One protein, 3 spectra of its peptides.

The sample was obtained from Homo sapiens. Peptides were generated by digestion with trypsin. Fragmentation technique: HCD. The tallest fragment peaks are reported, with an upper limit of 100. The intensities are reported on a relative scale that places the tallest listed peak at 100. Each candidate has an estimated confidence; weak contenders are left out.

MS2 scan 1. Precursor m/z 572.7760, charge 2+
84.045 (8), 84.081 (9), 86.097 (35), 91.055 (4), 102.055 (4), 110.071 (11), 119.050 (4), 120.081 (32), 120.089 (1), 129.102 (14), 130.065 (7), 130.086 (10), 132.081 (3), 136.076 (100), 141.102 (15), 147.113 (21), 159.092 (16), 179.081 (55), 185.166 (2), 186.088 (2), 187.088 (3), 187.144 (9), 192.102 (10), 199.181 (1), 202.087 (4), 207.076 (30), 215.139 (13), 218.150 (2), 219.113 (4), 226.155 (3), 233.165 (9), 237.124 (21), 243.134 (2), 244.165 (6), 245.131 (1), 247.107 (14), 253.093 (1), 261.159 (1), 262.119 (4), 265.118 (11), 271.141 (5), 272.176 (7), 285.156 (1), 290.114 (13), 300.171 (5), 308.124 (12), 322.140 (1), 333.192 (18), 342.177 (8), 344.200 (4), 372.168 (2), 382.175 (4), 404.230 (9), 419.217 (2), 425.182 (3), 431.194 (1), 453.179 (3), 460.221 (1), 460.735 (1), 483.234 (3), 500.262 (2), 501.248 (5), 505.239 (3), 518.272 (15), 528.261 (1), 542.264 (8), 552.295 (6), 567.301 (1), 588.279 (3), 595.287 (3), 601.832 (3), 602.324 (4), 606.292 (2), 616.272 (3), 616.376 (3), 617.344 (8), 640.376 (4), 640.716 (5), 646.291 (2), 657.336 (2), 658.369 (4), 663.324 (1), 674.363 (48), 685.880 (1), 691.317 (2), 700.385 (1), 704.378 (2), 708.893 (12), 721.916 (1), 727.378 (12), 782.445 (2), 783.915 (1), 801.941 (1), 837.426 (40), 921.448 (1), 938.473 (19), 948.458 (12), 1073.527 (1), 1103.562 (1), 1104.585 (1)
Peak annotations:
147.113 y1 +K
333.192 y2 +W
404.230 y3 +A
518.272 y4 +N
617.344 y5 +V
674.363 y6 +G
837.426 y7 +Y
419.217 y7²⁺
938.473 y8 +T
207.076 b1 +(+43.01)-Y
308.124 b2 +T
129.102 y1-H2O
130.086 y1-NH3
500.262 y4-H2O
501.248 y4-NH3
657.336 y6-NH3
921.448 y8-NH3
460.735 y8-H2O²⁺
290.114 b2-H2O
453.179 b3-H2O
179.081 a1
186.088 int. NA
237.124 int. TY-CO
247.107 int. TY-H2O
265.118 int. TY
271.141 int. GVN
285.156 int. VNA
322.140 int. TYG
342.177 int. GVNA
372.168 int. NAW
84.081 imm(K-NH3)
136.076 imm(Y)
159.092 imm(W)
Sequences that fit:
1. (+43.01)-YTYGVNAWK, 99%

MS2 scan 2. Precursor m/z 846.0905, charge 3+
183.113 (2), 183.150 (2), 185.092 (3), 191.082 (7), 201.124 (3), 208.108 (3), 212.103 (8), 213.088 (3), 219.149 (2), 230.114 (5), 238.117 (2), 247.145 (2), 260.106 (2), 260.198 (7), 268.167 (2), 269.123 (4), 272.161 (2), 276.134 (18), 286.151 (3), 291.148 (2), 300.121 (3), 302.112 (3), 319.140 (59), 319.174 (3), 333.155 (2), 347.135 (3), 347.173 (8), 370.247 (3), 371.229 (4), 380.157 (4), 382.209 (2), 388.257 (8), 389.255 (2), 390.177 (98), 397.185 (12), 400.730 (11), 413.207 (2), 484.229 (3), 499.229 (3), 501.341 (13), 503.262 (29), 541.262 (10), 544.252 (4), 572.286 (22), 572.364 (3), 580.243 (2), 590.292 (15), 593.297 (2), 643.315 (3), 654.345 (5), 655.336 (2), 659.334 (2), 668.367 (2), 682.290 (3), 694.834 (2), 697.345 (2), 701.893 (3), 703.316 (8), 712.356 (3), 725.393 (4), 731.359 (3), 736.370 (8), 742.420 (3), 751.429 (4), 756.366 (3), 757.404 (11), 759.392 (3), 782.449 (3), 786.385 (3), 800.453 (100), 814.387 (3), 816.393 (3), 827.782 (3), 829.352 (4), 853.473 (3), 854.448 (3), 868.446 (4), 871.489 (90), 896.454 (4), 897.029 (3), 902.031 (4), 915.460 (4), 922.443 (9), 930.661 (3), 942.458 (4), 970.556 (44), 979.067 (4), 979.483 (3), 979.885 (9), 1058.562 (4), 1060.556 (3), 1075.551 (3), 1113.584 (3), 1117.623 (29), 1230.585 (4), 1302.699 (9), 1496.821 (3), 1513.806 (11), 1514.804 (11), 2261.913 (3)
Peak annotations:
260.198 y2 +LK
388.257 y3 +Q
501.341 y4 +I
800.453 y7 +PSD
400.730 y7²⁺
871.489 y8 +A
970.556 y9 +V
1117.623 y10 +F
1302.699 y12 +GQ
1513.806 y14 +PN
757.404 y14²⁺
191.082 b1 +(+43.01)-F
319.140 b2 +Q
390.177 b3 +A
503.262 b4 +L
590.292 b5 +S
370.247 y3-H2O
371.229 y3-NH3
782.449 y7-H2O
853.473 y8-H2O
302.112 b2-NH3
572.286 b5-H2O
703.316 b6-H2O
291.148 a2
183.113 int. LS-H2O
185.092 int. SP
201.124 int. LS
212.103 int. PN
219.149 int. FV-CO
247.145 int. FV
260.106 int. MQ
268.167 int. VAP
269.123 int. PNG
272.161 int. ALS
276.134 int. QF
300.121 int. PSD
333.155 int. GQF
397.185 int. PNGQ
413.207 int. PSDI
541.262 int. PSDIQ
544.252 int. PNGQF
654.345 int. PSDIQL
1514.804 y14 iso1
Sequences that fit:
1. (+43.01)-FQALSMQSSPNGQFVAPSDIQLK, 99%

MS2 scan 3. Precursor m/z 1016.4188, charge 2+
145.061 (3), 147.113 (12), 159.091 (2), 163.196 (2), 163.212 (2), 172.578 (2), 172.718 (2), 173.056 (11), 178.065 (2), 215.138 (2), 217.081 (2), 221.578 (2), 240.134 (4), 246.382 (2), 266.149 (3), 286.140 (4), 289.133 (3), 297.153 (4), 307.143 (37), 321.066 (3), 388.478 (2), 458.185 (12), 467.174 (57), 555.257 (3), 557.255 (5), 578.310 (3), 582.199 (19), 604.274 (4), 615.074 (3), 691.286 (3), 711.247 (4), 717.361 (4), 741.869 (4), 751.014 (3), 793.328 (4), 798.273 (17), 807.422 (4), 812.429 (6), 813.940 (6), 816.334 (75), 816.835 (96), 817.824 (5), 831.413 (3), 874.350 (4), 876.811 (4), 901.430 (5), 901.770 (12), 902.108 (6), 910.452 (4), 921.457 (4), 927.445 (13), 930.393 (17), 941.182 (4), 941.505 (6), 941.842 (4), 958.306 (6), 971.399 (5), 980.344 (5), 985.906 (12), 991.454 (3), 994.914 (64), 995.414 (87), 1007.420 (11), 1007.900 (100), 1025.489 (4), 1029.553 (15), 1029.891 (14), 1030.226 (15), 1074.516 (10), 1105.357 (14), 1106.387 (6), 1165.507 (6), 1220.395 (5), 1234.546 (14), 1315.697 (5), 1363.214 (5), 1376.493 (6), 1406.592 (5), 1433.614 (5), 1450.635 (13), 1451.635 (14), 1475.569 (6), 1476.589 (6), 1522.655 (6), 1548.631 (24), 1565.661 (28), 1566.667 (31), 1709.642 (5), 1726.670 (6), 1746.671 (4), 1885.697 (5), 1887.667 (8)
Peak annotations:
147.113 y1 +K
307.143 y2 +C(+57.02)
467.174 y3 +C(+57.02)
582.199 y4 +D
711.247 y5 +E
798.273 y6 +S
958.306 y7 +C(+57.02)
1105.357 y8 +F
1220.395 y9 +D
1376.493 y10 +R
1475.569 y11 +V
816.334 y13²⁺ +GV
1746.671 y14 +D
930.393 y15²⁺ +L
173.056 b1 +(+43.01)-E
286.140 b2 +L
458.185 b4 +DG
557.255 b5 +V
812.429 b7 +VR
927.445 b8 +D
1074.516 b9 +F
1234.546 b10 +C(+57.02)
1450.635 b12 +SE
1565.661 b13 +D
1885.697 b15 +C(+57.02)C(+57.02)
289.133 y2-H2O
1433.614 b12-NH3
1548.631 b13-NH3
145.061 a1
1007.420 prec-H2O²⁺
1007.900 prec-NH3²⁺
217.081 int. SE
321.066 int. C(+57.02)C(+57.02)
816.835 y13²⁺ iso1
1451.635 b12 iso1
1566.667 b13 iso1
Sequences that fit:
1. (+43.01)-ELDGVVRDFC(+57.02)SEDC(+57.02)C(+57.02)K, 99%

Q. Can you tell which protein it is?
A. Zinc finger MYM-type protein 2 (ZMYM2, Q9UBW7).

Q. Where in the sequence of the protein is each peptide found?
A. FQALSMQSSPNGQFVAPSDIQLK (616-638), ELDGVVRDFCSEDCCK (741-756), YTYGVNAWK (1072-1080).

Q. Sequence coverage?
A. The peptides cover 48 of the 1377 residues, i.e. 3%.